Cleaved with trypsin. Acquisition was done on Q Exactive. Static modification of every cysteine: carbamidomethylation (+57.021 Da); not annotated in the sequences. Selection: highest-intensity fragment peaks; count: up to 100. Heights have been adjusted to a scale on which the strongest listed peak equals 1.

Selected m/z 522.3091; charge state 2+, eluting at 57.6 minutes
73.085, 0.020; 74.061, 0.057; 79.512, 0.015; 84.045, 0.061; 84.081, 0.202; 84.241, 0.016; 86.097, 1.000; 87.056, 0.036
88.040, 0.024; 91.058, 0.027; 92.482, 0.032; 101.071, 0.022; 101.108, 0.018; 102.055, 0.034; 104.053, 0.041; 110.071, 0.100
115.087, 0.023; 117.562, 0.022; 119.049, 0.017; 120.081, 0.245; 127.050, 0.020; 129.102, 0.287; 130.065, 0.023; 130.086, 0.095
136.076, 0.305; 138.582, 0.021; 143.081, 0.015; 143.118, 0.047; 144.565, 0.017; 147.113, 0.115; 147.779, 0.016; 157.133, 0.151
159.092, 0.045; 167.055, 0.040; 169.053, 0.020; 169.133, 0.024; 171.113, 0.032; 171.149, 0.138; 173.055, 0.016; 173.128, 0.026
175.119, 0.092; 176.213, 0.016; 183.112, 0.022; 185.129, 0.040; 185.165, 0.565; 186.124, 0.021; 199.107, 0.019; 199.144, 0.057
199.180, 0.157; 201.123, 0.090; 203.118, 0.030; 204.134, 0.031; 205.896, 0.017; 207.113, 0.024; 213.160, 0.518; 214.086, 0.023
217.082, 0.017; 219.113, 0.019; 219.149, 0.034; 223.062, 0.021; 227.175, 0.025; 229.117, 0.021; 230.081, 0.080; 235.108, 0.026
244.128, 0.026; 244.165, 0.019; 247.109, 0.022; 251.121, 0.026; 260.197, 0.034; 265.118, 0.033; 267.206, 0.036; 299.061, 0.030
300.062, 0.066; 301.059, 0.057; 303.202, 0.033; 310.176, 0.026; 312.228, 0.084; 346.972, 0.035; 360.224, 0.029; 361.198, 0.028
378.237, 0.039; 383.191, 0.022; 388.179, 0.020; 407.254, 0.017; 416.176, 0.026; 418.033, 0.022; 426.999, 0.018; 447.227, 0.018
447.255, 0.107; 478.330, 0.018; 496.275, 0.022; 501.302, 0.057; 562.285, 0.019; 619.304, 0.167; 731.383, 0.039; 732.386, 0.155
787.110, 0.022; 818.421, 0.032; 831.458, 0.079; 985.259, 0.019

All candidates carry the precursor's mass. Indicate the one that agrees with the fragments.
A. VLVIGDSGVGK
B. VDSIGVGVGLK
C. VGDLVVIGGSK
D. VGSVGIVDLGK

A: VLVIGDSGVGK.

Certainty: good
Could also be: VLVLGDSGVGK (speculative)
Assignments (top candidate): immonium L/I (86.097); a2 (185.165); b2 (213.160); y1-H2O (129.102); immonium K-NH3 (84.081); y7 (619.304); y8 (732.386); y1 (147.113); y5 (447.255); y1-NH3 (130.086); b3 (312.228); y9 (831.458); int(IG-CO) (143.118); y3 (303.202); int(IG) (171.113); y2 (204.134); y4 (360.224); int(SGV) (244.128); immonium D (88.040); y2-H2O (186.124); y6 (562.285); immonium K (101.108); int(GD) (173.055)